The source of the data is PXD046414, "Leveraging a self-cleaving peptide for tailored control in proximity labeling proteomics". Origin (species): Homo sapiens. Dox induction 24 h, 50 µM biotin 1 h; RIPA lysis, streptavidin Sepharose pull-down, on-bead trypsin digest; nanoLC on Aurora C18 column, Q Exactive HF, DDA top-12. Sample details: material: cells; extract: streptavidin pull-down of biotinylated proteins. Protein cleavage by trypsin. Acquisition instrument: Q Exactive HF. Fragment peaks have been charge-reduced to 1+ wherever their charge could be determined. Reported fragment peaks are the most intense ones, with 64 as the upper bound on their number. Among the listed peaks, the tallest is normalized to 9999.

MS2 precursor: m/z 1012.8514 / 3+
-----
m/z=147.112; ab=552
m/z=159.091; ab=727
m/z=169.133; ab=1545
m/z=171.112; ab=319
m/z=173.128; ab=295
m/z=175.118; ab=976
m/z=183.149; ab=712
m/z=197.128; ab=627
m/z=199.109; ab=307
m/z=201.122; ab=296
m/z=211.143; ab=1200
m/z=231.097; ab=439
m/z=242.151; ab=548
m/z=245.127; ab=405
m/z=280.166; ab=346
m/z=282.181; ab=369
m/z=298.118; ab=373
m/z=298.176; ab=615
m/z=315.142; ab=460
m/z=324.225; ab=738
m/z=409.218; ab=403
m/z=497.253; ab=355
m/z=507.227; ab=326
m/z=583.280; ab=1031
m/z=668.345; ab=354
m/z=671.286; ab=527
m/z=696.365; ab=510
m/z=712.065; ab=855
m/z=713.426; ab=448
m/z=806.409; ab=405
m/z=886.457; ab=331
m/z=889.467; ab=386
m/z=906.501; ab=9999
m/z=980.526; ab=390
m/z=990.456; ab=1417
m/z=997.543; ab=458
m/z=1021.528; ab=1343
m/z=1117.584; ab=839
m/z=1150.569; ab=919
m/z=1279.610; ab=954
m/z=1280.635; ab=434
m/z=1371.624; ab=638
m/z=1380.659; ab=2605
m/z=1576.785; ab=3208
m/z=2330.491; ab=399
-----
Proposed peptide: YVWQGPTSAPILFPVTEEDPILSSFSR (90%)
Molecular formula: C142H210N32O42
Precursor error: +1.4 ppm
Explained intensity: 81%
Backbone bonds with an ion: 11 of 26
Source protein: Mediator of RNA polymerase II transcription subunit 13 (MED13, Q9UHV7)
Organism: Homo sapiens
Residues the ladder does not order: Y1-A9, P10-F13, P14-V15, P20-I21, F25-S26
Interpreted peaks:
- y1 +R, 175.118
- y3 +FS, 409.218
- y5 +SS, 583.280
- y6 +L, 696.365
- y8 +PI, 906.501
- y9 +D, 1021.528
- y10 +E, 1150.569
- y11 +E, 1279.610
- y12 +T, 1380.659
- y14 +PV, 1576.785
- b9, 990.456
- y8-NH3, 889.467
- b2-H2O, 245.127
- int PV-CO, 169.133
- int PT-CO, 171.112
- int VT-CO, 173.128
- int PI-CO, 183.149
- int PV, 197.128
- int PT, 199.109
- int VT, 201.122
- int PI, 211.143
- int TE, 231.097
- int PVT-H2O, 280.166
- int API, 282.181
- int PVT, 298.176
- int WQ, 315.142
- int PIL, 324.225
- int PVTEED, 671.286
- immonium W, 159.091